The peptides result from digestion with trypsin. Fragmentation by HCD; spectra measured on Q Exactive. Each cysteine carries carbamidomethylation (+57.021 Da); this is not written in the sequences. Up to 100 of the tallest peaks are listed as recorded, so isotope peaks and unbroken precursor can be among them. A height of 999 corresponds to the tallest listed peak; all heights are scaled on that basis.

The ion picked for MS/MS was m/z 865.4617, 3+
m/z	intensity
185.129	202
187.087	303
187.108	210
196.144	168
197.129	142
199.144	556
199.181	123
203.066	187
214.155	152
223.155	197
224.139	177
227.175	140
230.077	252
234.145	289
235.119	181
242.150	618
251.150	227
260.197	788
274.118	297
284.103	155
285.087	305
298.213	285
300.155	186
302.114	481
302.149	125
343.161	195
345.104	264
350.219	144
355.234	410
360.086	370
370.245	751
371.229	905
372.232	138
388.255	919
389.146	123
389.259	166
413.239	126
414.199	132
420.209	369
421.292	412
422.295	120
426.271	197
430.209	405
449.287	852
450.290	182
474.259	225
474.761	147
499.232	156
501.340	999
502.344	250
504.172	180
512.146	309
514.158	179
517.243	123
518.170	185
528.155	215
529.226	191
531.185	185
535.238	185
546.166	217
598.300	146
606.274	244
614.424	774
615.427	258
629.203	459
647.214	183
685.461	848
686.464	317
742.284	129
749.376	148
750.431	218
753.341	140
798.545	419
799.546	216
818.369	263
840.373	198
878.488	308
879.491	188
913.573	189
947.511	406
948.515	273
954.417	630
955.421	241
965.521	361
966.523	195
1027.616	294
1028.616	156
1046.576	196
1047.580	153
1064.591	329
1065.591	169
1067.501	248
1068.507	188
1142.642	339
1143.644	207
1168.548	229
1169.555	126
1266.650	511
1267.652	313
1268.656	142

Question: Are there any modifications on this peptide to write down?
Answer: The answer is no.

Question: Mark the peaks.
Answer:
- 199.144: b2
- 260.197: y2
- 298.213: int LAL
- 300.155: int DLA
- 302.149: int PGF
- 343.161: int NDL
- 345.104: int DND
- 350.219: int VLH
- 355.234: int LIQ
- 370.245: y3-H2O
- 371.229: y3-NH3
- 372.232: y3-NH3 M+1
- 388.255: y3
- 389.146: int SDW
- 389.259: y3 M+1
- 413.239: int DLAL
- 414.199: int NDLA
- 421.292: a4
- 422.295: a4 M+1
- 426.271: int ALIQ
- 430.209: int PGFQ
- 449.287: b4
- 450.290: b4 M+1
- 474.259: b9-H2O(2+)
- 474.761: b9-H2O(2+) M+1
- 501.340: y4
- 502.344: y4 M+1
- 504.172: int SDWD
- 517.243: int PGFQS
- 531.185: int DWDN
- 614.424: y5
- 615.427: y5 M+1
- 685.461: y6
- 686.464: y6 M+1
- 750.431: b7
- 798.545: y7
- 799.546: y7 M+1
- 878.488: b8
- 879.491: b8 M+1
- 913.573: y8
- 947.511: b9-H2O
- 948.515: b9-H2O M+1
- 965.521: b9
- 966.523: b9 M+1
- 1027.616: y9
- 1028.616: y9 M+1
- 1046.576: b10-H2O
- 1047.580: b10-H2O M+1
- 1064.591: b10
- 1065.591: b10 M+1
- 1142.642: y10
- 1143.644: y10 M+1
- 1266.650: b12
- 1267.652: b12 M+1
- 1268.656: b12 M+2

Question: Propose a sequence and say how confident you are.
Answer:
#1 VVLHPGFQSVSDWDNDLALIQLK (99%)